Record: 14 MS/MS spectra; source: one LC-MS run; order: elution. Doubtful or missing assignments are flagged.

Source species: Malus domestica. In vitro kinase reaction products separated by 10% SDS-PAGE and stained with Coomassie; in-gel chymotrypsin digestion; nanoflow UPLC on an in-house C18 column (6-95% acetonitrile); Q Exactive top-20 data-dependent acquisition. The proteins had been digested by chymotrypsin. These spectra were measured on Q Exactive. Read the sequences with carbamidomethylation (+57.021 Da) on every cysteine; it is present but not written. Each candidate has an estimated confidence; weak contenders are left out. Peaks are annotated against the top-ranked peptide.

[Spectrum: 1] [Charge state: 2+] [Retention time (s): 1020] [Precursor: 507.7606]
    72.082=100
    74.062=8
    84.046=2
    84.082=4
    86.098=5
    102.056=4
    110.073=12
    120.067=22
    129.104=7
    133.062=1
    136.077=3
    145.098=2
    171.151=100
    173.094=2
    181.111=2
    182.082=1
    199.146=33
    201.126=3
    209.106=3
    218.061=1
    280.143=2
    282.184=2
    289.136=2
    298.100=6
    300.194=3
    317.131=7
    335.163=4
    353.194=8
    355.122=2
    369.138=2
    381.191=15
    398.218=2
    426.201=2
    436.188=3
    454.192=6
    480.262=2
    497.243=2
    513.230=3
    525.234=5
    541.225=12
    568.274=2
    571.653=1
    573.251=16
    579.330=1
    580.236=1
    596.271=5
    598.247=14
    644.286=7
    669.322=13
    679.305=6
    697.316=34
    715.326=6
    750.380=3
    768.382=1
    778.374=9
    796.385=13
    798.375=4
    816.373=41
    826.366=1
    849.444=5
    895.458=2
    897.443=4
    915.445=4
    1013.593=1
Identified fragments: imm V 72.082, imm T 74.062, y1-H2O 102.056, imm H 110.073, y1 120.067, int TA-CO 145.098, a2 171.151, int TA 173.094, int AH-CO 181.111, b2 199.146, y2-H2O 201.126, int AH 209.106, int CG 218.061, int AAH 280.143, b3-H2O 282.184, int HC 298.100, b3 300.194, int CGV 317.131, int HCG 355.122, int AHC 369.138, int TAAH 381.191, y4 436.188, int HCGV 454.192, y5 573.251, b6 579.330, y6 644.286, y7-H2O 697.316, y7 715.326, b8-H2O 778.374, b8 796.385, y8 816.373, b9 895.458, y9-H2O 897.443, y9 915.445
Shortlist:
1) VVTAAHCGVT (secure)
Precursor error: +10.1 ppm; Share of listed intensity explained: 79%; Bonds covered: 8 of 9; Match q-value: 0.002; Measured neutral mass: 1013.507 Da

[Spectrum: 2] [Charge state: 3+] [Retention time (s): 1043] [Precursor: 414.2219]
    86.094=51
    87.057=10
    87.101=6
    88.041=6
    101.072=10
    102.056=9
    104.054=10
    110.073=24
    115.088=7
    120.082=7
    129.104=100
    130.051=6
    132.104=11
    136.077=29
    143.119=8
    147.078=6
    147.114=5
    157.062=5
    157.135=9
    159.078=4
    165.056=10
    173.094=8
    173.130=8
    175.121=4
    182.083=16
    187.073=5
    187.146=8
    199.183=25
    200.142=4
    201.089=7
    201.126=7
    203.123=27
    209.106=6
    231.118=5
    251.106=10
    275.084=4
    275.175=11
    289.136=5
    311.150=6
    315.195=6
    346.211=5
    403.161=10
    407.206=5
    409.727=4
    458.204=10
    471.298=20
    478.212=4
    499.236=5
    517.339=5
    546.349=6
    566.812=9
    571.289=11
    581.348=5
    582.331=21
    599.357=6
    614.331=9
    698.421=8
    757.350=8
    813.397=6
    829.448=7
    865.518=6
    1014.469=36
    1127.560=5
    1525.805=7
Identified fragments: imm L/I 86.094, imm N 87.057, imm Y 136.077, y2-NH3++ 147.078, y1 182.083, a2 199.183, y6++ 407.206, y8-NH3++ 499.236, y6 813.397, y8 1014.469, y9 1127.560
Shortlist:
1) LLSNTNCKKY (favoured)
Measured neutral mass: 1239.644 Da

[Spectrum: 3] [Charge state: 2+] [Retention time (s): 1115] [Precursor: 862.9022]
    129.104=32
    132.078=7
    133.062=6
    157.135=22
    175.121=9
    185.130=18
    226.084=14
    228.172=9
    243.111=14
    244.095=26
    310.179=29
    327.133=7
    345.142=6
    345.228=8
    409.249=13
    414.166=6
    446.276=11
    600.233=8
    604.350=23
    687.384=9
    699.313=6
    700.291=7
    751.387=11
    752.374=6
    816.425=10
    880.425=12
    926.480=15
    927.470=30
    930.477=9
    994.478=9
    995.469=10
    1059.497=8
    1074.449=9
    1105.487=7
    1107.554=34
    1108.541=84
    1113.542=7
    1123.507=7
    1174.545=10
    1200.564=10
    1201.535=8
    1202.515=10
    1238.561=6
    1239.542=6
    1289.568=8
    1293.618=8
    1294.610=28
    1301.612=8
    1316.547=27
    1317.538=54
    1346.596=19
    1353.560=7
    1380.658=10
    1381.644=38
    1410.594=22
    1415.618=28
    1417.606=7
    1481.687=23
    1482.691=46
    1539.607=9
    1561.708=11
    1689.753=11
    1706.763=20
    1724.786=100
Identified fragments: b2-NH3 226.084, b2 243.111, y2 310.179, b3-NH3 327.133, y3 409.249, b4-NH3 414.166, b6-NH3 600.233, b13-H2O++ 699.313, y9 1108.541, b11 1201.535, y11 1294.610, b12 1316.547, y12 1381.644, b13 1415.618, y13 1482.691, p 1724.786
Shortlist:
1) NQTSGEPSERN[Deamidated]DVKY (uncertain)
2) N[Deamidated]QTSGEPSERNDVKY (outside chance)
3) NQ[Deamidated]TSGEPSERNDVKY (outside chance)
Measured neutral mass: 1723.790 Da

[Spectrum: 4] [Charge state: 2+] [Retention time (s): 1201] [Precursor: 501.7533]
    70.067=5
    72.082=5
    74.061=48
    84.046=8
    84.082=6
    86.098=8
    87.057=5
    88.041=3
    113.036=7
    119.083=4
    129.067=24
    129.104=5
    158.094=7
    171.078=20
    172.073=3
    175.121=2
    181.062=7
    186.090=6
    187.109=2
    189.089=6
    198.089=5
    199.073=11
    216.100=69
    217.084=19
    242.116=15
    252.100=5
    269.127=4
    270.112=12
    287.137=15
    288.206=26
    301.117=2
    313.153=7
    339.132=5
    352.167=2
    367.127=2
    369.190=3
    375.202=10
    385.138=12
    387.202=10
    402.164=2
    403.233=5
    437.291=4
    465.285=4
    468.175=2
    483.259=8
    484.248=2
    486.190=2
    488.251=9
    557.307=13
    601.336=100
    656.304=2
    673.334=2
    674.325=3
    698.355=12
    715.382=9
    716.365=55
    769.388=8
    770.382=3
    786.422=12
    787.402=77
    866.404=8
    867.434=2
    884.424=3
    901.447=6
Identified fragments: imm P 70.067, a1 74.061, imm L/I 86.098, imm N 87.057, imm D 88.041, int NA-CO 158.094, int NA 186.090, int N[Deamidated]T-CO 189.089, b2-H2O 198.089, b2-NH3 199.073, b2 216.100, int N[Deamidated]T 217.084, b3-H2O 269.127, b3-NH3 270.112, b3 287.137, y2 288.206, int NAN[Deamidated] 301.117, int PDR 369.190, b4-NH3 385.138, b4 402.164, y3 403.233, y4-NH3 483.259, b5-NH3 486.190, y5 601.336, y6-H2O 698.355, y6 716.365, y7-H2O 769.388, y7-NH3 770.382, y7 787.402, y8-NH3 884.424, y8 901.447
Shortlist:
1) TNAN[Deamidated]TPDRL (secure)
Precursor error: +14.2 ppm; Share of listed intensity explained: 71%; Bonds covered: 6 of 8; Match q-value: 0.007; Taxon: Bos taurus; Measured neutral mass: 1001.492 Da

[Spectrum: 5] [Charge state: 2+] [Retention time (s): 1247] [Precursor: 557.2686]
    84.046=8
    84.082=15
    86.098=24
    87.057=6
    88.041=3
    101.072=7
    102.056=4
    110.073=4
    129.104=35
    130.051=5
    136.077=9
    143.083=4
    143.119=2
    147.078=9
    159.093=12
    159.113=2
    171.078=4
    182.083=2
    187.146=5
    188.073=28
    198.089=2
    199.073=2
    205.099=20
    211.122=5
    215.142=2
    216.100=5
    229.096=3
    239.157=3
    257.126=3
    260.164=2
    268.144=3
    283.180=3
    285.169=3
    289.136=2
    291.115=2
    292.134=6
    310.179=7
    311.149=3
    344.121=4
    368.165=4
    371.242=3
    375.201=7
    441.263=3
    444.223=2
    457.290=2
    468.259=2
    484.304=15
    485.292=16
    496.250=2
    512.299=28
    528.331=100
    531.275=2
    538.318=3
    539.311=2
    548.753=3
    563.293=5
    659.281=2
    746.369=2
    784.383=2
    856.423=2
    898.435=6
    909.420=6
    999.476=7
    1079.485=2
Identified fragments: imm K-NH3 84.082, a1 87.057, imm Y 136.077, imm W 159.093, b2-H2O 198.089, b2-NH3 199.073, y1 205.099, b2 216.100, y2 368.165, y3 496.250, p-NH3++ 548.753, b6 746.369, y5 784.383, y6 898.435, b7 909.420, y7 999.476
Shortlist:
1) NTNCKKYW (probable)
Precursor error: +13.8 ppm; Share of listed intensity explained: 21%; Bonds covered: 6 of 7; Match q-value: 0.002; Taxon: Bos taurus; Measured neutral mass: 1112.523 Da

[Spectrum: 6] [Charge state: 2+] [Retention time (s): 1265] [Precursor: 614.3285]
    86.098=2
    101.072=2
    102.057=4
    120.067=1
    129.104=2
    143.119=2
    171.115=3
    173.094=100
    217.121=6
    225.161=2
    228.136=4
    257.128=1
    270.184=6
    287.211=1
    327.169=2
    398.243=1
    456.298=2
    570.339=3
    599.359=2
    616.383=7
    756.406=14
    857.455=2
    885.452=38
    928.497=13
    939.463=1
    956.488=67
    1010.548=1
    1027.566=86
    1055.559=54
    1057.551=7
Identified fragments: imm L/I 86.098, imm E 102.057, int AV-CO 143.119, int AV 171.115, y2 173.094, b4 456.298, b5 570.339, b7 756.406, a8 857.455, b8 885.452, a9 928.497, b9-NH3 939.463, b9 956.488, a10 1027.566, b10 1055.559
Shortlist:
1) SRIVNGEEAVPG (secure)
Precursor error: +13.8 ppm; Share of listed intensity explained: 90%; Bonds covered: 6 of 11; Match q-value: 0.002; Taxon: Bos taurus; Measured neutral mass: 1226.642 Da

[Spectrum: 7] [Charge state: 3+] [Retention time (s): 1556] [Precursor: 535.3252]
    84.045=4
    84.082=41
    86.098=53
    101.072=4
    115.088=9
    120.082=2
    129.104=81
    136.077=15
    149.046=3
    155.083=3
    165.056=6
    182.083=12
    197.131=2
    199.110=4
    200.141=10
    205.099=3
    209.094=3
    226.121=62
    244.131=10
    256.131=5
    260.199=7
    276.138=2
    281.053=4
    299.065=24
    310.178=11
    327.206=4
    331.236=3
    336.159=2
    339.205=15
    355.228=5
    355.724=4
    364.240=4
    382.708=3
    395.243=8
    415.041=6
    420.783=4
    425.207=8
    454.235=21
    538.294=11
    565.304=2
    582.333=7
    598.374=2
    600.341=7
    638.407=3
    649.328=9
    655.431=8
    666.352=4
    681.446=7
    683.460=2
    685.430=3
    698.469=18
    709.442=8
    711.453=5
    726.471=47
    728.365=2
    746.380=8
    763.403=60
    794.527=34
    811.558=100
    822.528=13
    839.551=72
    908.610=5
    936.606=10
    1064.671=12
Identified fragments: imm E-H2O 84.045, imm K-NH3 84.082, imm L/I 86.098, imm Q 101.072, b2++ 129.104, imm Y 136.077, y1 182.083, int PQ 226.121, int DK 244.131, y2 310.178, int IPQ 339.205, b6-NH3++ 355.228, y3 425.207, int PQID 454.235, y4 538.294, int PQIDK 582.333, b5-NH3 638.407, y5-NH3 649.328, b5 655.431, y5 666.352, a6 698.469, b6-NH3 709.442, b6 726.471, y6-NH3 746.380, y6 763.403, a7 811.558, b7-NH3 822.528, b7 839.551, a8 908.610, b8 936.606, b9 1064.671
Shortlist:
1) KKRIEAIPQIDKY via the M+2 peak (secure)
Share of listed intensity explained: 80%; Bonds covered: 9 of 12; Taxon: Schistosoma japonicum; Measured neutral mass: 1602.954 Da (M+2 peak)

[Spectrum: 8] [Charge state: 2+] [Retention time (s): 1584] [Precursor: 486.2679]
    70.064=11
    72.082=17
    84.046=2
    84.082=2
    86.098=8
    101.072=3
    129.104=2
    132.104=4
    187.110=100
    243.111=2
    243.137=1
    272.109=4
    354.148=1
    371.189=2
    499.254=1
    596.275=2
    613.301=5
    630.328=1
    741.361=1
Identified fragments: imm V 72.082, imm E-H2O 84.046, imm L/I 86.098, imm Q 101.072, y1 132.104, b2 243.137, b4 499.254, b5-NH3 596.275, b5 613.301, b6 741.361
Shortlist:
1) LEQQNQVL (secure)
Precursor error: +13.3 ppm; Share of listed intensity explained: 26%; Bonds covered: 5 of 7; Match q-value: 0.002; Measured neutral mass: 970.521 Da

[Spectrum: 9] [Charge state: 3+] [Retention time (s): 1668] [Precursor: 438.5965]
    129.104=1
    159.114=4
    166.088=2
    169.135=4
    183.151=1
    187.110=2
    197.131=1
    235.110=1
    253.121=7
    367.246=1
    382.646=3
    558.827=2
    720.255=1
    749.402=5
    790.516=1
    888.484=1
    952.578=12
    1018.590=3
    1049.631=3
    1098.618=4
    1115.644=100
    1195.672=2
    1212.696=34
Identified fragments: a2 169.135, b2 197.131, int PIR 367.246, y7 749.402, y8-NH3 888.484, y9 1018.590, y10-NH3 1098.618, y10 1115.644, y11-NH3 1195.672, y11 1212.696
Shortlist:
1) VPPIRPIGRGSY via the M+2 peak (probable)
Share of listed intensity explained: 79%; Bonds covered: 4 of 11; Taxon: Malus domestica; Measured neutral mass: 1312.768 Da (M+2 peak)

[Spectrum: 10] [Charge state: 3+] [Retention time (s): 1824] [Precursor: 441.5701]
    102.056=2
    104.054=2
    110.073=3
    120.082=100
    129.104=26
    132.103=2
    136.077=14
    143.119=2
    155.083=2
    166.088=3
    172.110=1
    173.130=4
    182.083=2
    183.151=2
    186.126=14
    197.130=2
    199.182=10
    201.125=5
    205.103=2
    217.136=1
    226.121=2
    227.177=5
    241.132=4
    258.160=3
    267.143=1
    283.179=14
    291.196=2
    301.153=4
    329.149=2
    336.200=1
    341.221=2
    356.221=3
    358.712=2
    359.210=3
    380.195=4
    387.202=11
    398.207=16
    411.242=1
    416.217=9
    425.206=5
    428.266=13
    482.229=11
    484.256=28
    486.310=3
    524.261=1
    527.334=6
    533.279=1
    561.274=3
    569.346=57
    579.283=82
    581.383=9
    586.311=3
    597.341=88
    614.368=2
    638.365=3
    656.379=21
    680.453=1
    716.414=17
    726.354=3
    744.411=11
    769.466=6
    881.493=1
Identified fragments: imm E 102.056, imm F 120.082, imm Y 136.077, int PG 155.083, y1 182.083, int GK 186.126, b2-NH3 241.132, b2 258.160, int PGK 283.179, int GKD 301.153, a3 359.210, b3 387.202, int PGKD 398.207, y3 425.206, y4 482.229, b4 484.256, y9-H2O++ 524.261, y5-H2O 561.274, a5 569.346, y5 579.283, b5 597.341, a6 716.414, y6 726.354, b6 744.411
Shortlist:
1) TREPLFPGKDY (secure)
Precursor error: +16.5 ppm; Share of listed intensity explained: 75%; Bonds covered: 8 of 10; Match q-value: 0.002; Measured neutral mass: 1321.688 Da

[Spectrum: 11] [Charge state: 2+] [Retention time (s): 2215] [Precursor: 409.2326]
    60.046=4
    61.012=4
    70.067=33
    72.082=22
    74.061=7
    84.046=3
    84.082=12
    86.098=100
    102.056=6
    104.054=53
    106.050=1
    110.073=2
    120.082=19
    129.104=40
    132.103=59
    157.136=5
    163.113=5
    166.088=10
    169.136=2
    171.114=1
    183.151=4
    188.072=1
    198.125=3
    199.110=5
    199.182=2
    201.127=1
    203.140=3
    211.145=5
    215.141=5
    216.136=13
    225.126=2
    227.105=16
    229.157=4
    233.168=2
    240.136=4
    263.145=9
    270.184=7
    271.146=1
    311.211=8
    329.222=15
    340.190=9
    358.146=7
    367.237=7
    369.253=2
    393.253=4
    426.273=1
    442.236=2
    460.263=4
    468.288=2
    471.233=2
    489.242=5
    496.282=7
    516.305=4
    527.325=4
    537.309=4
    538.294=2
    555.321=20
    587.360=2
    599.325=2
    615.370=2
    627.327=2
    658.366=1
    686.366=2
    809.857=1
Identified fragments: a1 60.046, imm P 70.067, imm E-H2O 84.046, imm K-NH3 84.082, imm L/I 86.098, imm E 102.056, imm M 104.054, y1 132.103, int LP-CO 183.151, b2-H2O 198.125, b2-NH3 199.110, int LP 211.145, b2 216.136, int PE 227.105, y2 263.145, b3-H2O 311.211, b3 329.222, int LPE 340.190, int PEM 358.146, b4 426.273, int KLPE 468.288, y4-H2O 471.233, y4 489.242, a5 527.325, b5-H2O 537.309, b5-NH3 538.294, b5 555.321, a6 658.366, b6 686.366
Shortlist:
1) SKLPEML (secure)
Precursor error: +11.1 ppm; Share of listed intensity explained: 68%; Bonds covered: 5 of 6; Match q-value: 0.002; Taxon: Schistosoma japonicum; Measured neutral mass: 816.451 Da

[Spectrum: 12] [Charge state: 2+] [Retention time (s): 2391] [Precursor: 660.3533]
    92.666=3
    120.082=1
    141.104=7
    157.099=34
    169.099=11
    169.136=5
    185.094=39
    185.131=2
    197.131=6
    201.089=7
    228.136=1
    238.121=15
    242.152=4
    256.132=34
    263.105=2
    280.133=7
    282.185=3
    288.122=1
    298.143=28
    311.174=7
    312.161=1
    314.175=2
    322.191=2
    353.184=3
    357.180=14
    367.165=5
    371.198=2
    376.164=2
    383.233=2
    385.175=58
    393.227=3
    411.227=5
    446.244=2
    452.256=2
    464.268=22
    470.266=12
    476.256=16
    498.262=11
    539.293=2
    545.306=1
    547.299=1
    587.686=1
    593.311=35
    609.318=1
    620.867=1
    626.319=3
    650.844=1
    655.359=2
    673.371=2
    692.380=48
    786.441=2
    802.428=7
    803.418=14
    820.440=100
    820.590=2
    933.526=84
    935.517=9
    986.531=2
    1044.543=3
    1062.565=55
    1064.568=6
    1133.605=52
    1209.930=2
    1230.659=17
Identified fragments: imm F 120.082, int PA-CO 141.104, a2 157.099, int PA 169.099, b2 185.094, int AE 201.089, a3 228.136, b3-H2O 238.121, int IQ 242.152, b3 256.132, int PAE-H2O 280.133, int PAE 298.143, int AEI 314.175, y2 322.191, int EIQ-H2O 353.184, a4 357.180, b4-H2O 367.165, int EIQ 371.198, b4 385.175, y3 393.227, int PAEI 411.227, y4 464.268, a5 470.266, b5 498.262, y5 593.311, b6 626.319, y6 692.380, y7-H2O 802.428, y7-NH3 803.418, y7 820.440, y8 933.526, y9 1062.565, y10 1133.605, y11 1230.659
Shortlist:
1) SPAEIQVEAARF via the M+2 peak (secure)
Share of listed intensity explained: 89%; Bonds covered: 10 of 11; Measured neutral mass: 1318.692 Da (M+2 peak)

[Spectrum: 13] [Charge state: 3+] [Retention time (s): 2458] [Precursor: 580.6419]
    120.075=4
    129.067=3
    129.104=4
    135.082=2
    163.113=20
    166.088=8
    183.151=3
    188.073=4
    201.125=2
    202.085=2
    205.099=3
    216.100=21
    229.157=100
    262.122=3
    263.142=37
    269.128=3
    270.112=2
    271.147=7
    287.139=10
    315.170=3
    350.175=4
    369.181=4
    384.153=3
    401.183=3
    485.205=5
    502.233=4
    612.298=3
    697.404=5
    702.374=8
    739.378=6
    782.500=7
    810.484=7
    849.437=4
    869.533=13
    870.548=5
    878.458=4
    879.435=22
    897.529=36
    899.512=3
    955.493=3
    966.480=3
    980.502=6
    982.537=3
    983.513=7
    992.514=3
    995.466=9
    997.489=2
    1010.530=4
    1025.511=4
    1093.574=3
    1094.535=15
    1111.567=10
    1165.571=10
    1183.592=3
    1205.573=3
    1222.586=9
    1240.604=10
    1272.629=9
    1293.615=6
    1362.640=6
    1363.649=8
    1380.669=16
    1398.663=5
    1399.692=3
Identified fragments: int SL 201.125, b2 216.100, y2 229.157, b3-H2O 269.128, b3-NH3 270.112, b3 287.139, b4-NH3 384.153, b4 401.183, b5-NH3 485.205, b5 502.233, b11-NH3++ 612.298, int PDRLQQ[Deamidated] 739.378, b9-NH3 966.480, b9 983.513, b10-NH3 1094.535, b10 1111.567, b11-H2O 1222.586, b11 1240.604, b13-H2O 1380.669, b13 1398.663
Shortlist:
1) TNANTPDRLQQ[Deamidated]ASLPL (probable)
2) TNANTPDRLQ[Deamidated]QASLPL (outside chance)
Precursor error: +10.8 ppm; Share of listed intensity explained: 43%; Bonds covered: 9 of 15; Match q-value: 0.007; Taxon: Bos taurus; Measured neutral mass: 1738.904 Da

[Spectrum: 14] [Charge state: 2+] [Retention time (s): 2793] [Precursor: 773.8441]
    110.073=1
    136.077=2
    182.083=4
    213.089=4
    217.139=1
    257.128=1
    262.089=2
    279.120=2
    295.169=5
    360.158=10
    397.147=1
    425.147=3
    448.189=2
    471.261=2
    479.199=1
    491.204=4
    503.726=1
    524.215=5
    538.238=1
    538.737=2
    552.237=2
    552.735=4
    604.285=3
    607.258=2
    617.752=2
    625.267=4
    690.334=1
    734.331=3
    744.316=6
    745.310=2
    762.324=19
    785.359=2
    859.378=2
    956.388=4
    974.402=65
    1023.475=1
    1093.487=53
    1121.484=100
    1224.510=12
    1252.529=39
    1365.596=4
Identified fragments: imm H 110.073, imm Y 136.077, y1 182.083, int PD 213.089, int FM 279.120, y2 295.169, int PDF 360.158, b4 425.147, b9-NH3++ 479.199, int PDFM 491.204, b5 524.215, b10-H2O++ 552.237, b10-NH3++ 552.735, int PDFML 604.285, b6-H2O 607.258, b11-H2O++ 617.752, b6 625.267, a7 734.331, b7-H2O 744.316, b7-NH3 745.310, b7 762.324, y6 785.359, b8 859.378, b9-H2O 956.388, b9 974.402, y8 1023.475, a10 1093.487, b10 1121.484, b11 1252.529, b12 1365.596
Shortlist:
1) N[Deamidated]GDHVTHPDFMLY (probable)
Precursor error: +11.5 ppm; Share of listed intensity explained: 93%; Bonds covered: 9 of 12; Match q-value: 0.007; Taxon: Schistosoma japonicum; Measured neutral mass: 1545.674 Da